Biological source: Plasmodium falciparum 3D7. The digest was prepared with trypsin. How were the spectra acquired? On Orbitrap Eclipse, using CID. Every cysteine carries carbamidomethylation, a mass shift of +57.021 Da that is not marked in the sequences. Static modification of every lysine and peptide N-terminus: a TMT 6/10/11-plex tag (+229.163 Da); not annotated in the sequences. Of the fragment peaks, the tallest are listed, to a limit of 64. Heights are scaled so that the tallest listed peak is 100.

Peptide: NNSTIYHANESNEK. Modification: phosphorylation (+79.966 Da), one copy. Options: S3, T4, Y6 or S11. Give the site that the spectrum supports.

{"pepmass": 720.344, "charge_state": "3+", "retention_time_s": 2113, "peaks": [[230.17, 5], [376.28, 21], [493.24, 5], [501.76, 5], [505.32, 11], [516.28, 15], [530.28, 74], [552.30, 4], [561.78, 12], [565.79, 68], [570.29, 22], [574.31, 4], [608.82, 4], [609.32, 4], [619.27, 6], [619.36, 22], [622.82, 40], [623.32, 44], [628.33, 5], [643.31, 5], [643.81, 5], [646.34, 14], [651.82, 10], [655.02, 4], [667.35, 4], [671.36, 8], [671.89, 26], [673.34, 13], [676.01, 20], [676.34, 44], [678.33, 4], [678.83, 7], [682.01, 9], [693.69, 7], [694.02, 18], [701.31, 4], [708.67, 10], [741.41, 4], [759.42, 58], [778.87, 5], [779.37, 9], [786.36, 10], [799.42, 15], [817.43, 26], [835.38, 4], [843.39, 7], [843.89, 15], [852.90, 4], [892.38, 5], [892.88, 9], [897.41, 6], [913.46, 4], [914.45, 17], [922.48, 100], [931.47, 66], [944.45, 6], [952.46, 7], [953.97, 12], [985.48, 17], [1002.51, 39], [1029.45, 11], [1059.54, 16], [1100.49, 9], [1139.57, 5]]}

The signal assigned to b7 2+ at 530.28, b8 2+ at 565.79 and b6 at 922.48 is compatible with S11 and not with Y6. Fits S11, not T4: b7 2+ at 530.28, b8 2+ at 565.79 and b6 at 922.48. Judged by b7 2+ at 530.28, b8 2+ at 565.79 and b6 at 922.48, the fit is to S11 and not to S3. Answer: S11 (NNSTIYHANES[Phospho]NEK).

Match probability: 99%
Fragment assignments: y1 +K = 376.28, y2 +E = 505.32, y3 +N = 619.36, y4 +S[Phospho] = 786.36, y6 +NE = 1029.45, y7 +A = 1100.49, y8 2+ +H = 619.27, b4 = 646.34, b5 +I = 759.42, b6 +Y = 922.48, b7 +H = 1059.54, b7 2+ = 530.28, b8 2+ +A = 565.79, b9 2+ +N = 622.82, b13 2+ = 892.38, y5-H3PO4 = 817.43, y6-H3PO4 = 931.47, y7-H3PO4 = 1002.51, y7-H3PO4 2+ = 501.76, y8-H3PO4 = 1139.57, y8-H3PO4 2+ = 570.29, y9-H3PO4 2+ = 651.82, b4-H2O = 628.33, b5-H2O = 741.41, b10-H2O 2+ = 678.33, b10-NH3 2+ = 678.83, b12-H3PO4 2+ = 778.87, b13-H3PO4 2+ = 843.39, cleaved tag = 230.17, b9 2+ iso1 = 623.32, b12-H3PO4 2+ iso1 = 779.37, b13-H3PO4 2+ iso1 = 843.89, b13 2+ iso1 = 892.88